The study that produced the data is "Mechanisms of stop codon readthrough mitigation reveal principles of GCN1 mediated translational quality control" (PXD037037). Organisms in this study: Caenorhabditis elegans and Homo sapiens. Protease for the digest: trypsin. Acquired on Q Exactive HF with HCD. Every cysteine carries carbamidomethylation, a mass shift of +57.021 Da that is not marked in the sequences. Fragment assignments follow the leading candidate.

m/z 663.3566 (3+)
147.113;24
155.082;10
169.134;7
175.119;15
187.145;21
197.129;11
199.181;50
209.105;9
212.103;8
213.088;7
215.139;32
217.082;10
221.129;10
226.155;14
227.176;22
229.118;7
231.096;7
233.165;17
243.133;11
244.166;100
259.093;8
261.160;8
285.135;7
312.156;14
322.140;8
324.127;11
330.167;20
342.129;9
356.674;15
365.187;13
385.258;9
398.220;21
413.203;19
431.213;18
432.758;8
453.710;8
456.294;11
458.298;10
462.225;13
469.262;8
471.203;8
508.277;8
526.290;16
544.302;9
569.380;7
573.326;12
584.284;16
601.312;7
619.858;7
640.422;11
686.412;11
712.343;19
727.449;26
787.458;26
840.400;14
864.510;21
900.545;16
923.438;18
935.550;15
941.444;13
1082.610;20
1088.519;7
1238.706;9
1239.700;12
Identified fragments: 147.113 [y1 +K]; 244.166 [y2 +P]; 458.298 [y4 +TI]; 573.326 [y5 +D]; 686.412 [y6 +L]; 787.458 [y7 +T]; 900.545 [y8 +L]; 261.160 [b2 +LF]; 398.220 [b3 +H]; 469.262 [b4 +A]; 584.284 [b5 +D]; 712.343 [b6 +Q]; 356.674 [b6²⁺]; 840.400 [b7 +Q]; 941.444 [b8 +T]; 1088.519 [b9 +F]; 601.312 [b10²⁺ +L]; 226.155 [y2-H2O]; 923.438 [b8-H2O]; 462.225 [b8-H2O²⁺]; 233.165 [a2]; 312.156 [internal-TLD-H2O]; 330.167 [internal-TLD]; 431.213 [internal-TLDT]; 471.203 [internal-FHAD]
Ranking:
* LFHADQQTFLTLDTIPK 0.99
Modifications: none; Chemical formula: C92H142N22O27; Monoisotopic mass: 1987.0415 Da; Error: +3.3 ppm; Intensity explained: 47%; Bond coverage: 14 of 16; Protein match: Inositol 1,4,5-trisphosphate receptor itr-1 (itr-1, Q9Y0A1); Protein's organism: Caenorhabditis elegans; Residues the ladder does not order: L1-F2, T14-I15